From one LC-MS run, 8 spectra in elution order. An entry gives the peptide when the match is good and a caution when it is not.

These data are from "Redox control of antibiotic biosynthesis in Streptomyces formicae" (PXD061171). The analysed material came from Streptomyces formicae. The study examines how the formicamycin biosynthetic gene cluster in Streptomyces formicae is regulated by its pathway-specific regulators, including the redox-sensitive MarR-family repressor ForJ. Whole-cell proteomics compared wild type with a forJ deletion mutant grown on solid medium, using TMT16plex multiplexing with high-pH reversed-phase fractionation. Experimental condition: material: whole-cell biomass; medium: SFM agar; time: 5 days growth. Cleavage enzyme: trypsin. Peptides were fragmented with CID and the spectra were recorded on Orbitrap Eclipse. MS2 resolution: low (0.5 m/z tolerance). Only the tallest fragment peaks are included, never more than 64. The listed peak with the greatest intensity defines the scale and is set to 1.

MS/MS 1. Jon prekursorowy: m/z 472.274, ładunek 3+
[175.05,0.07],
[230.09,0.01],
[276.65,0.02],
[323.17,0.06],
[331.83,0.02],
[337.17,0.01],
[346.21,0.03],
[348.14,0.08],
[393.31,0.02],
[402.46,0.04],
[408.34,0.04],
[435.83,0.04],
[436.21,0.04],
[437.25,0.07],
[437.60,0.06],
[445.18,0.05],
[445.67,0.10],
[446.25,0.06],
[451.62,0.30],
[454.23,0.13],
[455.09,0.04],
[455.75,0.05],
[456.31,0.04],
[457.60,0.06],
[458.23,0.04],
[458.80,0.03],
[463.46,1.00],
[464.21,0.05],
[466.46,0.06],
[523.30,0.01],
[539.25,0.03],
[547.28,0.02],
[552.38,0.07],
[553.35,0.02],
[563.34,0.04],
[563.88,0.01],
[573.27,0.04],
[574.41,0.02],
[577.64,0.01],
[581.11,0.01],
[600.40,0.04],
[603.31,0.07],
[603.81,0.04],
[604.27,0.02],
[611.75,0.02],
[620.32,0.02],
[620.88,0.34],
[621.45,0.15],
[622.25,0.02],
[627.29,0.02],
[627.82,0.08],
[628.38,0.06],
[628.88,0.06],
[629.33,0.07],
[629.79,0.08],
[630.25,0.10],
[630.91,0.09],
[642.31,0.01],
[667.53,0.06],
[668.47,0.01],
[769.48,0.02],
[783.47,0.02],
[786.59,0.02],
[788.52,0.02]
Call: none found
Precursor neutral mass: 1413.800 Da

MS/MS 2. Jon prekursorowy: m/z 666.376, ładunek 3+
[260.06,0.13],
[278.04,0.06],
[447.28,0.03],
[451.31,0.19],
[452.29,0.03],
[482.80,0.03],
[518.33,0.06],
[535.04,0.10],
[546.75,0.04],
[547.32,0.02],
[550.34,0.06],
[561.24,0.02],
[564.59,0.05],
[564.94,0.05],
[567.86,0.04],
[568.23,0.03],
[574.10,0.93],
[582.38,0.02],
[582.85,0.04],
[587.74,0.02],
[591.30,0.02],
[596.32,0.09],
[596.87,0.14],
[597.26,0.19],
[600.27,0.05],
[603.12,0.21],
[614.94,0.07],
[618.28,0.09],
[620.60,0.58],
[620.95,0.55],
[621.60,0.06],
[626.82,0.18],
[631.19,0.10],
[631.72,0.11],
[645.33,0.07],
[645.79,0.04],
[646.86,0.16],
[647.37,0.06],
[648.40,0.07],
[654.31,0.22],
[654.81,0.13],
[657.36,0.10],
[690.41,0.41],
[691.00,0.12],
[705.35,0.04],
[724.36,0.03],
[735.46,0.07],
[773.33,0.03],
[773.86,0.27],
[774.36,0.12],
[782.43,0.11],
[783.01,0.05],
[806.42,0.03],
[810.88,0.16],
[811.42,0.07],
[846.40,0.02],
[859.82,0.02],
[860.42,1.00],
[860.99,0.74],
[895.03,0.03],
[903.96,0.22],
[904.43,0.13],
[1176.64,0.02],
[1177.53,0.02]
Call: no peptide assigned
Precursor neutral mass: 1996.106 Da

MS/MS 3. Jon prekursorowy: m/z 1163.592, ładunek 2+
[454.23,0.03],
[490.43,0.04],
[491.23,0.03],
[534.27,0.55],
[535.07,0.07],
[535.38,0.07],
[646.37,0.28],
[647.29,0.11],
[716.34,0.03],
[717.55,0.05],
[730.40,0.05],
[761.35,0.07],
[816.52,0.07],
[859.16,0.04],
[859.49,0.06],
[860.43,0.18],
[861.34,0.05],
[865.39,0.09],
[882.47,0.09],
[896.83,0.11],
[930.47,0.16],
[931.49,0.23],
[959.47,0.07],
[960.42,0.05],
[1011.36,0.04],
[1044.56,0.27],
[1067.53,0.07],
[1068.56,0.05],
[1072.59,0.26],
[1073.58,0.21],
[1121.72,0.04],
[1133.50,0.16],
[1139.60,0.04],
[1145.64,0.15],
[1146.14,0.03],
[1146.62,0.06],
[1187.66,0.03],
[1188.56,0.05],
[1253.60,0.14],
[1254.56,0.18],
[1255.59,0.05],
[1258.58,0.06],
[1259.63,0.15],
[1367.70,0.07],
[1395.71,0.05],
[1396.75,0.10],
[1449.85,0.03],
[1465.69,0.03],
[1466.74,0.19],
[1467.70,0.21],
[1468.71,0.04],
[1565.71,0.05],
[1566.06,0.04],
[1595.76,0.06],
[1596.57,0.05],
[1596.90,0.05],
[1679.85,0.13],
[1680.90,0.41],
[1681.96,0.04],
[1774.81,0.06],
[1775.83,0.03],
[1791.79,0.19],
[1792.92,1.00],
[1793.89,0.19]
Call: no reliable match
Precursor neutral mass: 2325.169 Da

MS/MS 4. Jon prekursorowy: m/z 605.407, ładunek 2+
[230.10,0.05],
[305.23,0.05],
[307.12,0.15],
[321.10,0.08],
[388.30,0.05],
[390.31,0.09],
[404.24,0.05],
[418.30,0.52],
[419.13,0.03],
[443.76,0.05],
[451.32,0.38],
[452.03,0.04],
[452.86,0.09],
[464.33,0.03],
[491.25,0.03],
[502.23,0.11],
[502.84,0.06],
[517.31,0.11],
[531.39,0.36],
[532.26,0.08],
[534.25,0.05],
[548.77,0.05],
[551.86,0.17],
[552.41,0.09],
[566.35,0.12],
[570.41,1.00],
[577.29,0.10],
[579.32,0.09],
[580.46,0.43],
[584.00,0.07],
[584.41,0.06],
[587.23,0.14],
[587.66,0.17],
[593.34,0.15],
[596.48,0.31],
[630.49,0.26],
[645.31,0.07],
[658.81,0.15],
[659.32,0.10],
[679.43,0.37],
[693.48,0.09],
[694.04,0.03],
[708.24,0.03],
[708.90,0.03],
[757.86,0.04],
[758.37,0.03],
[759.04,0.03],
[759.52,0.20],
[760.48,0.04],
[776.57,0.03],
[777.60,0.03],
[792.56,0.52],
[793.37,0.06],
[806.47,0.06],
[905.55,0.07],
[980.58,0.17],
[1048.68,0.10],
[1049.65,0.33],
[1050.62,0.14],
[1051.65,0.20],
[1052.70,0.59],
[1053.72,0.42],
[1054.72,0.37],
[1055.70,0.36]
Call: no confident match
Precursor neutral mass: 1208.799 Da

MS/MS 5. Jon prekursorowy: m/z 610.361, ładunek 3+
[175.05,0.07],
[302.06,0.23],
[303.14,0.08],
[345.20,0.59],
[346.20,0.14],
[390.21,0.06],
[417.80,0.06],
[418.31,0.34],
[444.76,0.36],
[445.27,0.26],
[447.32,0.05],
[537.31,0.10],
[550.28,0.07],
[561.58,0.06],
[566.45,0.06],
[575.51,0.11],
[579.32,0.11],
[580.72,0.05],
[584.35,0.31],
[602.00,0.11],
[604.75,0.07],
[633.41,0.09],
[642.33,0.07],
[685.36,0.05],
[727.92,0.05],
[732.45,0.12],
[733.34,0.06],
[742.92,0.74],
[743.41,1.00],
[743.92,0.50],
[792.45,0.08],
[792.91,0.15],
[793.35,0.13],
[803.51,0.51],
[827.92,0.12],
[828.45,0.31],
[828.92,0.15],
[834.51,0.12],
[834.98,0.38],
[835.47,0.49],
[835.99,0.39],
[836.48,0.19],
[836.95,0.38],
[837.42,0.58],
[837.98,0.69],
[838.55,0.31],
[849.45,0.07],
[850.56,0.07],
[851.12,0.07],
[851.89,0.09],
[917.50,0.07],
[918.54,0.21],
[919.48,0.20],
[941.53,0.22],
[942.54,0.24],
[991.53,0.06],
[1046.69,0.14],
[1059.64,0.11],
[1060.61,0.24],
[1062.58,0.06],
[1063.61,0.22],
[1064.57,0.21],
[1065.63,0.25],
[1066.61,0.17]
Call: (+304.21)-AAWVRPISALDVAR
Reliability: 70%
Precursor neutral mass: 1828.061 Da
Peak assignments: {"743.41": "b11++", "345.20": "y3", "444.76": "b5++", "828.45": "b13++", "584.35": "b8-H2O++", "941.53": "y9", "792.91": "b12++", "732.45": "b4", "633.41": "b3", "175.05": "y1", "733.34": "b4 isotope", "447.32": "b2", "685.36": "b10++"}

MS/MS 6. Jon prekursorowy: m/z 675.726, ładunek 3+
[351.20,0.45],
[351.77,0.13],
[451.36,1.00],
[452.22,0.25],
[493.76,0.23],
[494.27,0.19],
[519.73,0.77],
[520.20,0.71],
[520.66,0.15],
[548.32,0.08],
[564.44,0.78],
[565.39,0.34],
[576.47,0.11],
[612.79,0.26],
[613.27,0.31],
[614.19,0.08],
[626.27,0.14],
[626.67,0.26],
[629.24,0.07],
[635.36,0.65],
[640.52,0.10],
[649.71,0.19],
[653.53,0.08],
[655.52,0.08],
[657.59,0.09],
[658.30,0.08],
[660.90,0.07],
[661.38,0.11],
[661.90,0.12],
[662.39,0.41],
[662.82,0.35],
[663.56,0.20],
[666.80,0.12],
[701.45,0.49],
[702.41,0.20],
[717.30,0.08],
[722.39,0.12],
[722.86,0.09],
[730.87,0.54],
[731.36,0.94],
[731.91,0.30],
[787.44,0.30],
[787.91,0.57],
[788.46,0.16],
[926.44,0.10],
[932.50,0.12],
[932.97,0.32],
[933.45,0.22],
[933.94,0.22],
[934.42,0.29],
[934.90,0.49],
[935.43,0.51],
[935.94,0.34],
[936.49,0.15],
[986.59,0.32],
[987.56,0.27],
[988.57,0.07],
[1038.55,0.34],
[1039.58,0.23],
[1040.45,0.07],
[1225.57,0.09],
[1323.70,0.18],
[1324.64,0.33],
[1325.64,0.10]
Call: unassigned
Precursor neutral mass: 2024.156 Da

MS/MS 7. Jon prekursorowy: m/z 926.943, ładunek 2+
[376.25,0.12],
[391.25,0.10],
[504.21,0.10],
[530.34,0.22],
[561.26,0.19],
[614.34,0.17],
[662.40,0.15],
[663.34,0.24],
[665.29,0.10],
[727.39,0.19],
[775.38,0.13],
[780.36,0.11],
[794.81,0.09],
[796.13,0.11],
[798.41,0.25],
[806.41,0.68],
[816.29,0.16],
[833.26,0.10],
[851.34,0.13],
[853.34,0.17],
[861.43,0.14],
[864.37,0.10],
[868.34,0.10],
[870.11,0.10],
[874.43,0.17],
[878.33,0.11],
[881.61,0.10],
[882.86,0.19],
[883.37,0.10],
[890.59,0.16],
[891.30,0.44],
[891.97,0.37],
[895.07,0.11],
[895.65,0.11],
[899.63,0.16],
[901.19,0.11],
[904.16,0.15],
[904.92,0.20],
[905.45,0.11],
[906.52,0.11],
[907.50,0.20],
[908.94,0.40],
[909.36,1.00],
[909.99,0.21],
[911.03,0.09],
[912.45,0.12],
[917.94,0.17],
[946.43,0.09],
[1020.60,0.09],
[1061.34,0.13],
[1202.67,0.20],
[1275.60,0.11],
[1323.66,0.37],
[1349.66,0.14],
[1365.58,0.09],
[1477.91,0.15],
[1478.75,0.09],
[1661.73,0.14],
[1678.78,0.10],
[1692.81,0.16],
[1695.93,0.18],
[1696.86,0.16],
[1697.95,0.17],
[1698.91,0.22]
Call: no confident match
Precursor neutral mass: 1851.871 Da

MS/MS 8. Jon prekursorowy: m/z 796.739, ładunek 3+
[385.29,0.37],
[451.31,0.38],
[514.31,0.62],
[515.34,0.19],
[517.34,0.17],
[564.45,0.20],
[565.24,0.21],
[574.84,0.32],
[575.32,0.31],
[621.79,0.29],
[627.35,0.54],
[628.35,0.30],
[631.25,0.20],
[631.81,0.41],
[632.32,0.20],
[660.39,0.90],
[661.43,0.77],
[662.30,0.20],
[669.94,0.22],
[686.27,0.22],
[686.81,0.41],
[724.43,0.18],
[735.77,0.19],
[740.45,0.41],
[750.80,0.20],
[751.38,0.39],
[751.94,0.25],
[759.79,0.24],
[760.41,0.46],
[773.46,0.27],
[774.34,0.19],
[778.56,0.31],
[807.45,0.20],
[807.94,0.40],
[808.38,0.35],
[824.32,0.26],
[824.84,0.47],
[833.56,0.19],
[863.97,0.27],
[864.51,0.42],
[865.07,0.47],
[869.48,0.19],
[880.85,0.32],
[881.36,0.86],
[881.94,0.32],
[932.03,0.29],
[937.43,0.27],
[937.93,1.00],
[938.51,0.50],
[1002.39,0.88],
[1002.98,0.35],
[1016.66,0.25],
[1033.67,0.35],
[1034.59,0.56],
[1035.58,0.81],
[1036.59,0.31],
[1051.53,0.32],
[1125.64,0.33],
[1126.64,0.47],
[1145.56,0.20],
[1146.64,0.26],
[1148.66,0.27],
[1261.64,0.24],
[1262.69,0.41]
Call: no reliable match
Precursor neutral mass: 2387.195 Da